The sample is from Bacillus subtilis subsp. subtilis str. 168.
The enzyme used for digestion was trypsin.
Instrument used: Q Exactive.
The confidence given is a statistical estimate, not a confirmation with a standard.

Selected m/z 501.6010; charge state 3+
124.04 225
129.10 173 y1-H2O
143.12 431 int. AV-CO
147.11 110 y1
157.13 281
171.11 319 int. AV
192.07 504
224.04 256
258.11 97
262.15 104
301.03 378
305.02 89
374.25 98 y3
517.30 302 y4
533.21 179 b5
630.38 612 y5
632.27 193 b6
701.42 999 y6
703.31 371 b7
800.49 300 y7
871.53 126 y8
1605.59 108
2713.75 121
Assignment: GM(+15.99)EQAVAVAIE(+14.02)NLK, 90%
Modifications: oxidation on M2 and methylation on E11
Formula: C64H111N17O22S
Calculated monoisotopic mass: 1501.7810 Da
Error: +0.1 ppm
Share of listed intensity explained: 66%
Bonds covered: 8 of 13
Observed mass: 1501.781 Da
Order taken from the database: G1-A5, N12-L13